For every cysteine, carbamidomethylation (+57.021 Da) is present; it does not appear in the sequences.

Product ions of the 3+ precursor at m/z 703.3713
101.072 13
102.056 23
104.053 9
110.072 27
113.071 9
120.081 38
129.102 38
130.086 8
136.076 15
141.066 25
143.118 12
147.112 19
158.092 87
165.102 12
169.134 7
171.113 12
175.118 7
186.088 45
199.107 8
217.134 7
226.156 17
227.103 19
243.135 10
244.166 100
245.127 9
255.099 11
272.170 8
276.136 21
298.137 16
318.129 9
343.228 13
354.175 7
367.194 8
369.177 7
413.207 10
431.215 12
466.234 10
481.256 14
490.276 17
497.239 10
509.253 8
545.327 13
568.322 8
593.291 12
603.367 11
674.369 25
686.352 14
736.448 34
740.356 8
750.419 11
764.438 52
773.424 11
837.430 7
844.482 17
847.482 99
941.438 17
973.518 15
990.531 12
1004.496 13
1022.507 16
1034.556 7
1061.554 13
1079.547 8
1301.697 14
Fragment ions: 147.112 y1 +K, 244.166 y2 +P, 343.228 y3 +V, 545.327 y5 +TT, 674.369 y6 +E, 844.482 y8 +AV, 973.518 y9 +E, 1301.697 y13, 186.088 b2 +NA, 1022.507 b11, 129.102 y1-18, 130.086 y1-17, 226.156 y2-18, 354.175 b4-18, 1004.496 b11-18, 158.092 a2, 245.127 a3, 431.215 VETT internal, 102.056 imm. E, 110.072 imm. H
Peptide call: NASVNAHLGSALEAVETTVPK
Probability correct: 99%
Formula: C90H150N26O32
Theoretical neutral mass: 2107.0909 Da
Precursor error: +0.5 ppm
Precursor neutral mass: 2107.092 Da

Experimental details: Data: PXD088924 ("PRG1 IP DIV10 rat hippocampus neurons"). Sample organism: Rattus norvegicus. Recorded for this sample: material: primary hippocampal neurons, immunoprecipitate; time: 10 days in vitro. Proteins were proteolysed with trypsin. The instrument was Q Exactive HF-X. Processing: isotope clusters collapsed and converted to charge 1; other peaks left as measured.